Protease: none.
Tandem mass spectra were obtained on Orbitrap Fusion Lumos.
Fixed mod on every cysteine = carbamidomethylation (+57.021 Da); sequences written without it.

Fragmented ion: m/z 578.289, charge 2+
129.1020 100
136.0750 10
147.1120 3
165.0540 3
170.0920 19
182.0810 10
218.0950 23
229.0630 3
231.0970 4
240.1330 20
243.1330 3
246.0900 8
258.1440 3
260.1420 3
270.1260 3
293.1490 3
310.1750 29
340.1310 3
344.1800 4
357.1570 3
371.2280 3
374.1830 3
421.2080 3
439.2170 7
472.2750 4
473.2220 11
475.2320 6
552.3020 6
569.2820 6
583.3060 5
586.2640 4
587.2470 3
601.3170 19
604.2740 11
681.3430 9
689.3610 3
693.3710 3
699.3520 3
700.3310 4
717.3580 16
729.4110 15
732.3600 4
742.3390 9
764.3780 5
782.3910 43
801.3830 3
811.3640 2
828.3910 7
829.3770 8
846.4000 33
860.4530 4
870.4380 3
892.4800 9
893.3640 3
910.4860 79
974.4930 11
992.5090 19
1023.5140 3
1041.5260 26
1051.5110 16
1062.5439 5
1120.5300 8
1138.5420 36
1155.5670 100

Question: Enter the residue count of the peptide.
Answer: 9 residues long.

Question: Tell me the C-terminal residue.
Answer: Residue: tyrosine (Y).

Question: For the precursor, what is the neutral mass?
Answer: Result 1154.563 Da; calc: (m/z − 1.00728) × 2.

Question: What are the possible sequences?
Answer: NMKTELEKY (almost certain, 99%)

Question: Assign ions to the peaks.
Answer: 136.0750 imm. Y | 182.0810 y1 | 218.0950 a2 | 229.0630 b2-NH3 | 231.0970 int. TE | 240.1330 int. EK-H2O | 243.1330 int. EL | 246.0900 b2 | 258.1440 int. EK | 260.1420 int. MK | 293.1490 y2-NH3 | 310.1750 y2 | 344.1800 int. TEL | 357.1570 b3-NH3 | 371.2280 int. LEK | 374.1830 b3 | 421.2080 y3-H2O | 439.2170 y3 | 472.2750 int. KTEL | 473.2220 int. TELE | 475.2320 b4 | 552.3020 y4 | 569.2820 precursor-H2O++ | 586.2640 b5-H2O | 587.2470 b5-NH3 | 604.2740 b5 | 681.3430 y5 | 689.3610 a6 | 699.3520 b6-H2O | 700.3310 b6-NH3 | 717.3580 b6 | 764.3780 y6-H2O | 782.3910 y6 | 828.3910 b7-H2O | 829.3770 b7-NH3 | 846.4000 b7 | 892.4800 y7-H2O | 910.4860 y7 | 974.4930 b8 | 1023.5140 y8-H2O | 1041.5260 y8 | 1155.5670 precursor

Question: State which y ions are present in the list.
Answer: y1, y2, y3, y4, y5, y6, y7 and y8.

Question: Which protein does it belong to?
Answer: Ras GTPase-activating-like protein IQGAP1 (IQGAP1, P46940, Homo sapiens), residues 184 to 192.

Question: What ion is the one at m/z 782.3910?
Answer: Peak at m/z 782.3910, assigned y6: the last 6 residues (TELEKY), charge 1+.